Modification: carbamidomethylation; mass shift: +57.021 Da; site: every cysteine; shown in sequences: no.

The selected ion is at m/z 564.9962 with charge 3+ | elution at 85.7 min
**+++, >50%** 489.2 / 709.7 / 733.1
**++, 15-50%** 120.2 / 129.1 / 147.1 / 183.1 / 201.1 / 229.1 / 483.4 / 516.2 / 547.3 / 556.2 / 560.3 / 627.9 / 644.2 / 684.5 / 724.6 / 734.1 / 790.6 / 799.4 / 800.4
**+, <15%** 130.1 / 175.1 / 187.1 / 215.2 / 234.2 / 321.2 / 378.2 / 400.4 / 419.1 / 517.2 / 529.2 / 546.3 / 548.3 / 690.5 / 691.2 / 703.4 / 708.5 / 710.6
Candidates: {"LDPLKLQQLQNQVR": "99%"}
Mods: none
Chemical formula: C74H129N23O22
Error: -0.9 ppm
Intensity explained: 40%
Bonds covered: 7 of 13
Protein match: Palladin (Palld, Q9ET54)
Protein's organism: Mus musculus
Neutral mass: 1691.967 Da
Order taken from the database: K5-L9, N11-V13
Ion assignments:
m/z 175.1: y1
m/z 516.2: y4
m/z 644.2: y5
m/z 627.9: y10^2
m/z 419.1: y10^3
m/z 684.5: y11^2
m/z 733.1: y12^2
m/z 489.2: y12^3
m/z 790.6: y13^2
m/z 229.1: b2
m/z 201.1: a2

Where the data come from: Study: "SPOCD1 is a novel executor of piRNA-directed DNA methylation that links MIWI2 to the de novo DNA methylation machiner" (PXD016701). The sample was sourced from Mus musculus. Sample conditions: material: foetal testis; time: embryonic day 16.5; genotype: Spocd1 HA-tagged (Spocd1HA/+); treatment: benzonase; extract: anti-HA immunoprecipitation. Digestion was done with trypsin. The instrument in this experiment was Orbitrap Fusion Lumos; ions were fragmented by HCD. Low-resolution MS/MS; allow 0.5 m/z on fragment masses.